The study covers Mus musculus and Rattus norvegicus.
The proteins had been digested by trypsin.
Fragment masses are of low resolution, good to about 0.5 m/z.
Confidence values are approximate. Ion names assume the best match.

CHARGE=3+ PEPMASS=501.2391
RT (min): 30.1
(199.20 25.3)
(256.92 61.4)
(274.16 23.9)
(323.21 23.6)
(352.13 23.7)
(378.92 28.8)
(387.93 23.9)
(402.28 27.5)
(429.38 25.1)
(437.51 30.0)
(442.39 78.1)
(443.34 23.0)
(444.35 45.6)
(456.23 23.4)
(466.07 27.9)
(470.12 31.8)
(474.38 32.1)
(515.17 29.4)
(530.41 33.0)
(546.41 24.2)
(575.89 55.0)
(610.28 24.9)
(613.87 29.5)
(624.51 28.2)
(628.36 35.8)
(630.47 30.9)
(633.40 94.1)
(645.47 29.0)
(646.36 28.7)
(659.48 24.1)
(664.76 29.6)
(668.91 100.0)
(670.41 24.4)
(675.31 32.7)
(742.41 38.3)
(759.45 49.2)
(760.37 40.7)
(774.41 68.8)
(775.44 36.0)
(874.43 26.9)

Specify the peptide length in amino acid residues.
12 amino acid residues.

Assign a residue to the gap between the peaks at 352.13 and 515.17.
A residue mass of 163.06, that of tyrosine (Y), matches the observed gap of 163.04.

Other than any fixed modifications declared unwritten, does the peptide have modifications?
The answer is yes: formylation on the N-terminus.

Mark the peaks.
274.16 y2, 323.21 y5 2+, 352.13 b3, 402.28 y3, 429.38 b7 2+, 515.17 b4, 530.41 y4, 575.89 y9 2+, 610.28 b5-H2O, 624.51 y10-H2O 2+, 628.36 b5, 633.40 y10 2+, 645.47 y5, 664.76 b11 2+, 668.91 y11 2+, 742.41 b6, 874.43 y7

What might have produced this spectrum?
[Formyl]-HADYLNDDQKVR
ID confidence: probable

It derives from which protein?
Unconventional myosin-Va (Myo5a, Q99104, Mus musculus), residues 1517 to 1528; number of other genes with the same peptide: 1.

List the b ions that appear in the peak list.
b3, b4, b5, b6, b7 and b11.